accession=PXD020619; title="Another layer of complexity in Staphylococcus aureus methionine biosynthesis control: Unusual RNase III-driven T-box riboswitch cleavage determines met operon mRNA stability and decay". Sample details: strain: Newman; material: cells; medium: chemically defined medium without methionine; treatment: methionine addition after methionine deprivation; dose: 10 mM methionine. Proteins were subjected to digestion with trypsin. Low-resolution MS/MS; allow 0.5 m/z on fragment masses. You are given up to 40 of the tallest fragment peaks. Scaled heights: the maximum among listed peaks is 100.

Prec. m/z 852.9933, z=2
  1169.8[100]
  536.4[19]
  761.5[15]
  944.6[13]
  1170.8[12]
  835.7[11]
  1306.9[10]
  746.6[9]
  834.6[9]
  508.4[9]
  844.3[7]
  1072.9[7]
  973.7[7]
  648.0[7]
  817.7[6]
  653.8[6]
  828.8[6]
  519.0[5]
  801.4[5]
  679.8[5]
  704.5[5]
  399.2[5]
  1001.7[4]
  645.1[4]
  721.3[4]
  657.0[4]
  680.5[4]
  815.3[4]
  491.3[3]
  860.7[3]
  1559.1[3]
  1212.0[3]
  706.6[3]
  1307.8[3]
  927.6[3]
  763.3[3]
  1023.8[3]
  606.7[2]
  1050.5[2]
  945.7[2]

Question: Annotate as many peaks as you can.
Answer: 761.5 y7+, 860.7 y8+ +V, 973.7 y9+ +I, 1072.9 y10+ +V, 1169.8 y11+ +P, 1306.9 y12+ +H, 746.6 y14++ +NA, 399.2 b4+, 536.4 b5+ +H, 944.6 b9+, 1001.7 b10+ +G, 1212.0 b12+ +PI, 657.0 b13++ +T, 1559.1 b15+ +FV, 645.1 y12-H2O++, 680.5 y13-H2O++, 927.6 b9-NH3+, 508.4 a5+, 844.3 prec-H2O++, 945.7 b9+ isotope, 1170.8 y11+ isotope, 1307.8 y12+ isotope

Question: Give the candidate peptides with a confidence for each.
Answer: NVNAHPVIVGPITFVK
Confidence: very strong

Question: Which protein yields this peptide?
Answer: 5-methyltetrahydropteroyltriglutamate--homocysteine methyltransferase (metE, A6QE38), residues 148 to 163.